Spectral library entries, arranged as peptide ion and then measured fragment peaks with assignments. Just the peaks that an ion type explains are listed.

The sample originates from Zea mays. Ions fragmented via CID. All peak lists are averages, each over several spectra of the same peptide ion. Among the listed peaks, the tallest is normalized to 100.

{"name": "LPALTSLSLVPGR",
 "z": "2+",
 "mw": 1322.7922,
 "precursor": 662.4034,
 "mz": [282.176, 329.188, 367.262, 395.257, 428.255, 470.255, 478.294, 496.305, 541.335, 565.324, 583.340, 596.846, 605.852, 628.367, 653.391, 653.892, 668.425, 678.409, 696.419, 741.451, 765.432, 783.451, 828.484, 878.519, 896.529, 929.529, 995.604, 1042.610, 1113.647],
 "RelativeIntensity": [25, 31, 13, 11, 16, 8, 7, 9, 20, 15, 12, 9, 63, 59, 8, 11, 5, 11, 9, 43, 7, 10, 67, 5, 8, 100, 11, 34, 34],
 "assignment": ["b3", "y3", "a4", "b4", "y4", "internal PALTS", "b5-H2O", "b5", "y5", "b6-H2O", "b6", "y12-H2O++", "y12++", "y6", "parent-H2O++", "parent-H2O++ M+1", "a7", "b7-H2O", "b7", "y7", "b8-H2O", "b8", "y8", "b9-H2O", "b9", "y9", "b10", "y10", "y11"]}
Conf.: high, 99%

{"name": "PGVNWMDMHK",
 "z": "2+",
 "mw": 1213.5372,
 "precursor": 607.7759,
 "mz": [284.166, 415.209, 554.266, 598.765, 599.250, 599.755, 643.268, 661.271, 800.329, 847.356, 931.365, 1060.445, 1117.475],
 "RelativeIntensity": [30, 44, 58, 54, 46, 57, 27, 100, 36, 48, 60, 32, 57],
 "assignment": ["y2", "y3", "b5", "parent-H2O++", "parent-NH3++", "parent-NH3++ M+1", "y5-H2O", "y5", "b7", "y6", "b8", "y8", "y9"]}
Conf.: high, 99%

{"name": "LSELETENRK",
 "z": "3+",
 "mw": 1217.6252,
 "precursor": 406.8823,
 "mz": [173.127, 201.124, 312.154, 324.182, 400.248, 400.885, 417.266, 443.241, 445.246, 459.207, 500.764, 501.254, 509.767, 544.287, 546.301, 553.289, 629.338, 630.328, 647.359, 758.387, 759.361, 776.395, 889.480],
 "RelativeIntensity": [7, 17, 3, 3, 2, 4, 9, 2, 25, 2, 18, 4, 47, 12, 12, 100, 2, 6, 30, 4, 3, 43, 11],
 "assignment": ["a2", "b2", "b3-H2O", "y5++", "y3-NH3", "parent-H2O+++", "y3", "b4", "y7++", "internal SELE", "y8-H2O++", "y8-NH3++", "y8++", "y9-H2O++", "y4", "y9++", "y5-H2O", "y5-NH3", "y5", "y6-H2O", "y6-NH3", "y6", "y7"]}
Conf.: high, 99%